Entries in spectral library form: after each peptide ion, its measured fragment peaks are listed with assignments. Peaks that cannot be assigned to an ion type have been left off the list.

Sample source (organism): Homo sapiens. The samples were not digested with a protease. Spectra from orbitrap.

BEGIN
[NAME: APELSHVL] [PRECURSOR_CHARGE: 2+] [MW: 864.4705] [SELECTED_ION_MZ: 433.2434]
- 70.0657=100 Imm-P
- 72.0815=95 Imm-V
- 86.0970=68 Imm-L/I
- 110.0714=17 Imm-H
- 132.1017=8 y1
- 141.1023=34 a2
- 169.0970=18 b2
- 199.1073=13 PE-CO internal
- 225.0991=9 SH internal
- 227.1025=16 PE internal
- 231.1709=12 y2
- 324.1670=7 SHV internal
- 338.1828=10 LSH internal
- 368.2315=11 y3
- 437.2517=11 y4-H2O
- 455.2646=12 y4
- 467.2237=14 ELSH internal
- 564.2771=87 PELSH internal
- 568.3467=17 y5
- 635.3171=22 b6
- 663.3434=30 PELSHV internal
- 679.3716=7 y6-H2O
- 697.3849=22 y6
- 794.4395=95 y7
END
How sure: 0.99

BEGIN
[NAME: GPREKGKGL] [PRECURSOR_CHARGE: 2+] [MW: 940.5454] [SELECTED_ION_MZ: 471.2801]
- 70.0658=1 Imm-P
- 84.0813=5 Imm-K-NH3
- 86.0969=2 Imm-L/I
- 189.1230=2 y2
- 440.2247=1 b4
- 462.7690=3 precursor-NH3²⁺
- 568.3175=6 b5
- 607.3284=1 b6-H2O
- 625.3363=5 b6
- 753.4349=40 b7
- 792.4486=6 b8-H2O
- 810.4558=13 b8
- 941.5515=100 precursor
END
How sure: 0.99

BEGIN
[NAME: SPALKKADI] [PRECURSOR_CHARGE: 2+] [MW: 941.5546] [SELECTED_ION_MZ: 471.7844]
- 70.0660=74 Imm-P
- 84.0812=19 Imm-K-NH3
- 86.0972=55 Imm-L/I
- 132.1016=28 y1
- 157.0970=41 a2
- 169.0961=9 PA internal
- 185.0920=29 b2
- 256.1284=19 b3
- 446.2619=14 y4
- 574.3533=21 y5
- 687.4375=20 y6
- 758.4734=26 y7
- 811.4666=23 b8
- 855.5293=88 y8
- 942.5632=100 precursor
END
How sure: 0.99

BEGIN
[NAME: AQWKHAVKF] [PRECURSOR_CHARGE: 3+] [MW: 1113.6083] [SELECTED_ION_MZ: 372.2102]
- 84.0813=43 Imm-K-NH3
- 110.0712=15 Imm-H
- 120.0809=100 Imm-F
- 159.0912=23 Imm-W
- 166.0859=32 y1
- 183.0761=27 b2-NH3
- 200.1024=21 b2
- 294.1813=23 y2
- 308.1720=17 HAV internal
- 436.2655=11 KHAV internal
- 464.2889=13 y4
- 513.7789=17 y8-NH3²⁺
- 601.3456=32 y5
- 634.3094=13 b5-NH3
- 729.4368=9 y6
- 915.5164=22 y7
- 1114.6134=58 precursor
END
How sure: 0.99